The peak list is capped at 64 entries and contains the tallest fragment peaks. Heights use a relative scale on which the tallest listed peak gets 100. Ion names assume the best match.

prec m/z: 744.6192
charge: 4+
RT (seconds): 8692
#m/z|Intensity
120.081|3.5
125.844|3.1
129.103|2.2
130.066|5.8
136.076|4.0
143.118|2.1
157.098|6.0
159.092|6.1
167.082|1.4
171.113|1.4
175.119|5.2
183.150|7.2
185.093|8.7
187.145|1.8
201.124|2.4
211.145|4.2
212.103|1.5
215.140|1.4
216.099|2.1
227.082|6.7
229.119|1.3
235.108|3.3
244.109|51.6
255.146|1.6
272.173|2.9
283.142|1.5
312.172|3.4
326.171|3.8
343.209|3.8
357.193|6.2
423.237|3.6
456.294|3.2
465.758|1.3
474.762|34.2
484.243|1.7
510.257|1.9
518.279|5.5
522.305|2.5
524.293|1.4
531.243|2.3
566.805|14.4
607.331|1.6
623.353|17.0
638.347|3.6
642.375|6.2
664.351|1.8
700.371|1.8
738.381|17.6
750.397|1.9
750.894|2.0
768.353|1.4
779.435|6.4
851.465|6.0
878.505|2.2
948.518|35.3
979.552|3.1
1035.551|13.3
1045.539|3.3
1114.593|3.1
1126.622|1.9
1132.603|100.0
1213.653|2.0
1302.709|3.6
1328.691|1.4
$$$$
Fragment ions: imm(F) = 120.081; imm(W) = 159.092; y1 = 175.119; b2 = 216.099; y2-NH3 = 255.146; y2 = 272.173; y3 = 343.209; y4 = 456.294; b5 = 531.243; y10++ = 607.331; y5 = 642.375; y11++ = 664.351; y13++ = 750.397; y13++ 13C = 750.894; b8-H2O = 768.353; y6 = 779.435; y7 = 878.505; y8 = 979.552; y9 = 1126.622; y10 = 1213.653
Candidates:
- (cam)-TGLDSPTGIDFSDITANSFTVHWIAPR | 35%
Observed mass: 2974.448 Da

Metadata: Sample organism: Homo sapiens. Cleavage enzyme: trypsin. Fragmentation by HCD; spectra measured on Orbitrap Fusion Lumos.